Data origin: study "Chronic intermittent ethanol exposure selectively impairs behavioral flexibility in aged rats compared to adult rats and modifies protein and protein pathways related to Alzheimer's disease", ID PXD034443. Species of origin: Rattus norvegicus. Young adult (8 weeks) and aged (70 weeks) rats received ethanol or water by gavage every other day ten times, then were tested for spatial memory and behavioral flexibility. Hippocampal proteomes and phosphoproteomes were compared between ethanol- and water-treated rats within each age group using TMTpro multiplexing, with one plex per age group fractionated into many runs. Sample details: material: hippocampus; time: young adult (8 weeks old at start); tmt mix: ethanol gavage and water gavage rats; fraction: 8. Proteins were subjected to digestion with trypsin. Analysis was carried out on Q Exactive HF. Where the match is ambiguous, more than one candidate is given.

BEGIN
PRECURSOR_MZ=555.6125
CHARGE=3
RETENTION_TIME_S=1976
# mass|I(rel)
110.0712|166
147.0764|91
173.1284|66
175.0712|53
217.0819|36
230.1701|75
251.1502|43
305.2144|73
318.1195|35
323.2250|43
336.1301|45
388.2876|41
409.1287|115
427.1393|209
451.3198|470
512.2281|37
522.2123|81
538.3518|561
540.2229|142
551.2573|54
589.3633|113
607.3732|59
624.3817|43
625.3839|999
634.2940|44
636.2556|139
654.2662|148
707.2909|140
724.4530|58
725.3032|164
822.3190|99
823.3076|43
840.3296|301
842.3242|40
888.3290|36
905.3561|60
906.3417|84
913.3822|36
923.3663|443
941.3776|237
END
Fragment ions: 451.3198 y1; 538.3518 y2; 625.3839 y3; 724.4530 y4; 427.1393 b3; 540.2229 b4; 654.2662 b5; 725.3032 b6; 840.3296 b7; 941.3776 b8; 607.3732 y3-H2O; 409.1287 b3-H2O; 522.2123 b4-H2O; 636.2556 b5-H2O; 707.2909 b6-H2O; 822.3190 b7-H2O; 823.3076 b7-NH3; 923.3663 b8-H2O; 512.2281 a4; 913.3822 a8; 147.0764 int(SS-CO); 175.0712 int(SS); 217.0819 int(DT); 251.1502 int(HL); 110.0712 Imm-H; 305.2144 tag ion
Leading candidate: EC(cam)HLNADTVSSK(tmtpro), probability 99%
Error: -0.2 ppm
Backbone bonds with an ion: 9 of 11
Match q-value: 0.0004
From protein: AP-2 complex subunit beta (Ap2b1, P62944)
Location: 856-867
Protein's organism: Rattus norvegicus
Precursor neutral mass: 1663.816 Da
Stretches of unproven order: E1-H3